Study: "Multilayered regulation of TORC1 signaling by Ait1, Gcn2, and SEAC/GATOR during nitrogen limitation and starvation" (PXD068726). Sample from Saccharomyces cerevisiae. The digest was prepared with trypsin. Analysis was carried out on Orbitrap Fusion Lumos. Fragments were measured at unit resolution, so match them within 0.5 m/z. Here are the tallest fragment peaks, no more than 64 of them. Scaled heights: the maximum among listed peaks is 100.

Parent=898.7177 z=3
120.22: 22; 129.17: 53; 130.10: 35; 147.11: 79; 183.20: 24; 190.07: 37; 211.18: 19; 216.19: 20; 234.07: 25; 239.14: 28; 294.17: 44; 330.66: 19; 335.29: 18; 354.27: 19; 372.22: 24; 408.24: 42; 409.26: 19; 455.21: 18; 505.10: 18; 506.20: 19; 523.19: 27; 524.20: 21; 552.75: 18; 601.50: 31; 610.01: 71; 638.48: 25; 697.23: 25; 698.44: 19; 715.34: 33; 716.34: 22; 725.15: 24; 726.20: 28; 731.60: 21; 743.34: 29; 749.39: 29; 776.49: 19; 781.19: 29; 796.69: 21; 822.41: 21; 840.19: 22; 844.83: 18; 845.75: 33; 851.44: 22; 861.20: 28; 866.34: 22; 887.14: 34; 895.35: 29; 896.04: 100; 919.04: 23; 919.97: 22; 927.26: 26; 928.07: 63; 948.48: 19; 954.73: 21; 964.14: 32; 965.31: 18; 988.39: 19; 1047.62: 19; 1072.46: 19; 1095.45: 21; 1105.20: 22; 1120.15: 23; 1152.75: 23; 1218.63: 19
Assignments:
| m/z | ion |
|---|---|
| 147.11 | y1 |
| 610.01 | y10-H3PO4^2 |
| 928.07 | y14^2 |
| 129.17 | y1-H2O |
| 294.17 | y2 |
| 408.24 | y3 |
| 715.34 | a7 |
| 743.34 | b7 |
| 523.19 | y4 |
| 697.23 | y16^3 |
| 372.22 | b7^2 or b4-H2O |
| 919.04 | y14-H2O^2 |
| 120.22 | imm(F) |
| 866.34 | parent-H3PO4^3 |
| 1095.45 | y17^2 or b19-H3PO4^2 |
| 822.41 | y13-H3PO4^2 or b8-H2O |
| 506.20 | y4-NH3 |
| 948.48 | y8-H3PO4 |
| 1218.63 | y10-H3PO4 |
| 1072.46 | a10 |
| 505.10 | b5 |
| 552.75 | y9-H3PO4^2 |
Possible identities:
  SSNTDTHPLM(ox)YDNRLS(ph)QDDNFK, 0.99
Mods: oxidation on M10 and phosphorylation on S16 | Mass error: +9.2 ppm | Intensity explained: 40% | Protein: Phospholipid-transporting ATPase NEO1 (NEO1, P40527) | Protein positions: 87-108 | Precursor neutral mass: 2693.131 Da | Stretches of unproven order: S1-D5, L9-D18